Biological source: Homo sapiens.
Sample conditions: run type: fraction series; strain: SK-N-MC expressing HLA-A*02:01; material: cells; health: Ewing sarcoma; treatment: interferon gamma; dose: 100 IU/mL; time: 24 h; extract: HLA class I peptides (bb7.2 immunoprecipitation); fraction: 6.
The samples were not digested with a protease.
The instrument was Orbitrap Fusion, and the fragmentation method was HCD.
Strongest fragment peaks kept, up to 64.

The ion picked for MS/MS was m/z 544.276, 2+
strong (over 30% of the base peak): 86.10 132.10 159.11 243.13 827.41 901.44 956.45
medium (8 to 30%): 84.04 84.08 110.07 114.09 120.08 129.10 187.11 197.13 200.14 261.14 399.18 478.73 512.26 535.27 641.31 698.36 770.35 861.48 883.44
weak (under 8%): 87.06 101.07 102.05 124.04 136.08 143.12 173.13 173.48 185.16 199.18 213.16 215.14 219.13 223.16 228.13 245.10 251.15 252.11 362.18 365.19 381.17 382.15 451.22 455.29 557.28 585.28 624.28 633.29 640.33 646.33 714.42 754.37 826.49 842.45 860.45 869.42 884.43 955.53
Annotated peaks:
immonium E-H2O 84.04
immonium L/I 86.10
immonium N 87.06
immonium E 102.05
immonium H 110.07
y1-H2O 114.09
immonium F 120.08
y1 132.10
a2 159.11
b2 187.11
int HL-CO 223.16
y2-H2O 243.13
int HL 251.15
int NH 252.11
y2 261.14
int NHL 365.19
int FNH 399.18
y7^2 451.22
b8^2 478.73
int FNHL 512.26
parent-H2O^2 535.27
a5 557.28
b5 585.28
y5 640.33
b6 698.36
y6 754.37
b7 827.41
y7-H2O 883.44
y7 901.44
b8 956.45
ID: SVFNHLEEL
Probability correct: 0.99
PTMs: none
Elemental formula: C49H74N12O16
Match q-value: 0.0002
From protein: Serine/threonine-protein kinase Nek1 (NEK1, Q96PY6)
Neutral mass: 1086.537 Da